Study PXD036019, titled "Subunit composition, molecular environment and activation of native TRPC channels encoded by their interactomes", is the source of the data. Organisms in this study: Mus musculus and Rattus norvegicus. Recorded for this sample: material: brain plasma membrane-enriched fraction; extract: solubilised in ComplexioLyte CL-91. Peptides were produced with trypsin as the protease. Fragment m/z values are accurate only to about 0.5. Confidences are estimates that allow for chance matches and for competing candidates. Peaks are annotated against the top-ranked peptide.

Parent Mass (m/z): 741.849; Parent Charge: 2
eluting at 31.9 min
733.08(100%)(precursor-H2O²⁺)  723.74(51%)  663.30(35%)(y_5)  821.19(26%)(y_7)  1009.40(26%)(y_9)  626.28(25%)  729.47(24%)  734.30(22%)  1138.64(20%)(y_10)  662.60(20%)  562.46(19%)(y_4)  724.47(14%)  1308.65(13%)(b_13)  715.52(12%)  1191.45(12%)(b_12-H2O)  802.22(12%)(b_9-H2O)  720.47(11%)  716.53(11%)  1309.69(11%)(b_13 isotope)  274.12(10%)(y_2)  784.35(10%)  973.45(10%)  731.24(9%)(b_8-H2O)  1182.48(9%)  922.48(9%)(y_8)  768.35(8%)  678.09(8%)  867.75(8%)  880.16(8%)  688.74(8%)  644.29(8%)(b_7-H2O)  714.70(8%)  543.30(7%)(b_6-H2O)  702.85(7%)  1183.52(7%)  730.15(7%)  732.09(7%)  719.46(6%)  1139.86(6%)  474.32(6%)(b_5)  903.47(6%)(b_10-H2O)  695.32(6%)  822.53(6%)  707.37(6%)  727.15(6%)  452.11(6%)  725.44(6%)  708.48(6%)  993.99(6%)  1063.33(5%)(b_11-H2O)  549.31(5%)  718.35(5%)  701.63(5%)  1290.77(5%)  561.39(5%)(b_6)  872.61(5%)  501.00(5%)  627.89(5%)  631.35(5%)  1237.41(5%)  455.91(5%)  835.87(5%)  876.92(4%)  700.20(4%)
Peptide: SGTVESTSATC[+57.0215]QVR
P(correct): 99%
PTMs: carbamidomethylation on C11; Molecular formula: C57H99N19O25S; Calculated monoisotopic mass: 1481.6780 Da; Bond coverage: 8 of 13; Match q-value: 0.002; Specificity: one end was not made by the enzyme